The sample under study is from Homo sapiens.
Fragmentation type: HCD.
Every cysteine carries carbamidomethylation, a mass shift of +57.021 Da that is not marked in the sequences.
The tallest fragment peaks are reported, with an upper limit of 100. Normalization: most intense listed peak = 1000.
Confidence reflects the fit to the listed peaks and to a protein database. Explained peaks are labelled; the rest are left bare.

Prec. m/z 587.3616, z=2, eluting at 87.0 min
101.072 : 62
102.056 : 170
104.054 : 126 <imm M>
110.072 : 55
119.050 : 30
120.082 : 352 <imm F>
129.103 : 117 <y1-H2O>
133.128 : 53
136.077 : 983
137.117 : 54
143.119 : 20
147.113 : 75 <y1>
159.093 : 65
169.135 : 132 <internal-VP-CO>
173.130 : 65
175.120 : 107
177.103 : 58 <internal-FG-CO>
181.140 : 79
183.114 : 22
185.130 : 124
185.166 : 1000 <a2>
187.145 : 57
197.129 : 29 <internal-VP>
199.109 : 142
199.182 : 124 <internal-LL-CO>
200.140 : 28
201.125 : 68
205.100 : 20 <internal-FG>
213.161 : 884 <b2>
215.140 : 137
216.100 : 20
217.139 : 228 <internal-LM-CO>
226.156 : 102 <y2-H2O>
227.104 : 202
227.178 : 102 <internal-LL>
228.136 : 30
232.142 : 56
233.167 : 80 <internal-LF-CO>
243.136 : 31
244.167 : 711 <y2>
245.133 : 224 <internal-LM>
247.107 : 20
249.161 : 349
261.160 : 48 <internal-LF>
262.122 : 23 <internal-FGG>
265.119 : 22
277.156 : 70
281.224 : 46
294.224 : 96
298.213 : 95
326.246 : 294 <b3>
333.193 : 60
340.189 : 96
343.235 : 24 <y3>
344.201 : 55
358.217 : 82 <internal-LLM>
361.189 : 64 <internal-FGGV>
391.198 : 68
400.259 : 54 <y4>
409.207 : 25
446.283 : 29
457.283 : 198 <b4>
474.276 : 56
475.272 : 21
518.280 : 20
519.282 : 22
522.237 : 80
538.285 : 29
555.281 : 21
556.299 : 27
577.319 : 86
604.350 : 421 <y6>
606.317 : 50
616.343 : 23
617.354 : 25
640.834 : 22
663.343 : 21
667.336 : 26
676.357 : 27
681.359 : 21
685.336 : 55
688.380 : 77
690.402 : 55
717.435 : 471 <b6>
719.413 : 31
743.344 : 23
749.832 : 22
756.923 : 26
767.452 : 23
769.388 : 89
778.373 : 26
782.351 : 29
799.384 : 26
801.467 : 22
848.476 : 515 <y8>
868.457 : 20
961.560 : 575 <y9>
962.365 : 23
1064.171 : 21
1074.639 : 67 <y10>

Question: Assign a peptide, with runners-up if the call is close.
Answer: VLLMLFGGVPK (99%)

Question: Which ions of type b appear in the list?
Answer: b2, b3, b4 and b6.

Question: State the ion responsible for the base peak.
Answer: The ion at m/z 185.166 is a2, corresponding to the first 2 residues (VL), charge 1+, minus CO.